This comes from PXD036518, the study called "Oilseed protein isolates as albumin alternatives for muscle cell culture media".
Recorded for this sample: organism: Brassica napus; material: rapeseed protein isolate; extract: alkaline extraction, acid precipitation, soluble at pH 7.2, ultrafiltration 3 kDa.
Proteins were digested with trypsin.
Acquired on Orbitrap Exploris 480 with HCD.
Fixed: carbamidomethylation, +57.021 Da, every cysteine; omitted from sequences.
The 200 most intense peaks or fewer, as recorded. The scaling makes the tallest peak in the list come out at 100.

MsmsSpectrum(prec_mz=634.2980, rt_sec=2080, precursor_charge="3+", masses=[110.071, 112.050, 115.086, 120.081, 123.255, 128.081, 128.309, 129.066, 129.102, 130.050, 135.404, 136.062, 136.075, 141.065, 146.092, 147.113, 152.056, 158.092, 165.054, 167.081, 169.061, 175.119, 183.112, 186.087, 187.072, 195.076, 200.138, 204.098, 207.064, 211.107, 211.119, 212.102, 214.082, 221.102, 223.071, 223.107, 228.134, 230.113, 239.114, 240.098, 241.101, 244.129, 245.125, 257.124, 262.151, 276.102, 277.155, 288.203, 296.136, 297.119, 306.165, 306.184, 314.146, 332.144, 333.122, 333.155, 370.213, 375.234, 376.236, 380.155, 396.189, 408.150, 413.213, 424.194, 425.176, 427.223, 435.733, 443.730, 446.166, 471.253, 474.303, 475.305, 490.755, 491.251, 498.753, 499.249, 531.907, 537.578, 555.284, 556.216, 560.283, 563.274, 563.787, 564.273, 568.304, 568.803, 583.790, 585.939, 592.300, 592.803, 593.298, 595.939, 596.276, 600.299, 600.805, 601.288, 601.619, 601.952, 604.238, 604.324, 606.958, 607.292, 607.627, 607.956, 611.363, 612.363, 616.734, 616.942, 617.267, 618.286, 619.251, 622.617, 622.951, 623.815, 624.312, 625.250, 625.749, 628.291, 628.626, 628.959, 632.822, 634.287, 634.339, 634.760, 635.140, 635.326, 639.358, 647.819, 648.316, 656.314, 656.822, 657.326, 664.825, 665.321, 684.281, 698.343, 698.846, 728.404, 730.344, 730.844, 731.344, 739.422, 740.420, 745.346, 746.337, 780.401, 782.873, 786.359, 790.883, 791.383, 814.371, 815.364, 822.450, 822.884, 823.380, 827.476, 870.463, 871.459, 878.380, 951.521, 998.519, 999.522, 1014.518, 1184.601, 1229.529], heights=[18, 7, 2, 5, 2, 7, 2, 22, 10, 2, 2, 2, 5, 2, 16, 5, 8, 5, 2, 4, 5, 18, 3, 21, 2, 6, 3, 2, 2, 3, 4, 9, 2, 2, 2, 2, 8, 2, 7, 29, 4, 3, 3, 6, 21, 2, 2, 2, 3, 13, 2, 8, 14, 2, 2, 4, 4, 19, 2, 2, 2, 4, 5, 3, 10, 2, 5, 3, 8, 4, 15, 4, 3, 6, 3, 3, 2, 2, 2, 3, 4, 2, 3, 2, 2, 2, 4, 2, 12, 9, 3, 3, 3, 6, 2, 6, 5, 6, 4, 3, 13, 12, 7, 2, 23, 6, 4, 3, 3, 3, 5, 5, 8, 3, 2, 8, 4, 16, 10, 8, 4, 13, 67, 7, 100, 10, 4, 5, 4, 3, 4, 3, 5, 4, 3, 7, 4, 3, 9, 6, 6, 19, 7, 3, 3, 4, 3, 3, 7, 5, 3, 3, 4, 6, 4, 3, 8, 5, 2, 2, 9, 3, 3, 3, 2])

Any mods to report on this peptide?
Yes. Modification(s): oxidation on M5 and deamidation on Q6.

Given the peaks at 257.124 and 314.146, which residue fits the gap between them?
Measured gap 57.022 versus residue mass 57.021: a match to glycine (G).

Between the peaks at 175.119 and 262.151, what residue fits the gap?
The distance between the peaks is 87.032, which fits the residue mass of serine (S), 87.032.

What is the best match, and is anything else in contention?
#1 QQGQM[+15.9949]Q[+0.9840]GQQMQHVISR	highly likely, 90%
#2 QQGQMQ[+0.9840]GQQM[+15.9949]QHVISR	less likely, 5%
Positional isomers that this scan does not fully resolve.

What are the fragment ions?
175.119,y1
262.151,y2
375.234,y3
474.303,y4
611.363,y5
306.184,y5++
739.422,y6
370.213,y6++
870.463,y7
435.733,y7++
998.519,y8
563.787,y9++
592.300,y10++
656.822,y11++
730.344,y12++
822.884,y14++
257.124,b2
314.146,b3
158.092,y1-NH3
245.125,y2-NH3
427.223,y7-NH3++
490.755,y8-H2O++
491.251,y8-NH3++
555.284,y9-NH3++
583.790,y10-NH3++
647.819,y11-H2O++
698.343,y12-CH4SO++
790.883,y14-CH4SO++
814.371,y14-NH3++
239.114,b2-H2O
240.098,b2-NH3
296.136,b3-H2O
297.119,b3-NH3
424.194,b4-H2O
425.176,b4-NH3
628.291,parent-H2O+++
186.087,QG internal
187.072,Q[+0.9840]G internal
276.102,QM[+15.9949] internal
333.122,GQM[+15.9949] internal
110.071,Imm-H
241.101,b2-NH3 isotope
376.236,y3 isotope
475.305,y4 isotope
592.803,y10++ isotope
612.363,y5 isotope
628.626,parent-H2O+++ isotope
628.959,parent-H2O+++ 2nd isotope
648.316,y11-H2O++ isotope
657.326,y11++ isotope
698.846,y12-CH4SO++ isotope
730.844,y12++ isotope
731.344,y12++ 2nd isotope
740.420,y6 isotope
791.383,y14-CH4SO++ isotope
823.380,y14++ isotope
871.459,y7 isotope
999.522,y8 isotope

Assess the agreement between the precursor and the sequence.
The calculated value is m/z 634.2966, and the resulting error is +2.2 ppm.

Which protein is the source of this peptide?
(rape) hypothetical protein (DARMORV10_A01P18300.1, A0A816XRM1, Brassica napus), residues 134 to 149 (not unique: other genes encoding it, 1).

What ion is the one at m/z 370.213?
mz=370.213; ion=y6++; description=the last 6 residues (QHVISR), charge 2+